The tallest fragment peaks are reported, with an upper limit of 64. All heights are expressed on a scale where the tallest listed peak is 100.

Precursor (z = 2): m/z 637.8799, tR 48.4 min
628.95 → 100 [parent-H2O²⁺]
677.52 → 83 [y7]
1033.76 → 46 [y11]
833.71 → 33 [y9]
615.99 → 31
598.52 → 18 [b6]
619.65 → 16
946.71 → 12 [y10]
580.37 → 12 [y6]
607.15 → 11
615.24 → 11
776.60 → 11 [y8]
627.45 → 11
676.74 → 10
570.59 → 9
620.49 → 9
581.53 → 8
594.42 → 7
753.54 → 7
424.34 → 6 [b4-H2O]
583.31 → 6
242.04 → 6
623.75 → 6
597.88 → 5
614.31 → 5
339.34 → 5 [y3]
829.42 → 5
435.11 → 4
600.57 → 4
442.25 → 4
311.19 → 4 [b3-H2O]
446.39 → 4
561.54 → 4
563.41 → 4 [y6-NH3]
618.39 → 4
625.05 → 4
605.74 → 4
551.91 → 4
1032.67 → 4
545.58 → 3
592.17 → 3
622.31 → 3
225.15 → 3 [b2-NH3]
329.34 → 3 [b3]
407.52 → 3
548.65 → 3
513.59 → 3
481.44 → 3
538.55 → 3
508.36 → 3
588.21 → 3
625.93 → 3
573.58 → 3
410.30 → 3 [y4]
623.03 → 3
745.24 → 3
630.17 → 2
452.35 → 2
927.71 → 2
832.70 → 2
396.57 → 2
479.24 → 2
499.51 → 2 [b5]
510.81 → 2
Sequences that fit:
1. LQSLGVPVAAASR[Label:13C(6)]	99%
Theoretical neutral mass: 1273.7450 Da
Precursor mass error: +0.2 ppm
Bond coverage: 8 of 12
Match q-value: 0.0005
Protein match: Magnesium-dependent phosphatase 1 (Mdp1, Q9D967)
Protein's organism: Mus musculus
Observed mass: 1273.745 Da
Order not shown by the fragments: L1-Q2, V8-A9, A11-R13

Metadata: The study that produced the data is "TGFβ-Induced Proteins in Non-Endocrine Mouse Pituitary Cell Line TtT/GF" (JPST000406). The sample was prepared from Mus musculus. Conditions of this sample: strain: TtT/GF; material: cultured cells; silac mix: vehicle (light) and SB431542 TGFβ receptor I inhibitor (heavy); fraction: fraction 17. Protease used: trypsin. MS/MS acquired on LTQ Orbitrap. Fragment m/z values are accurate only to about 0.5.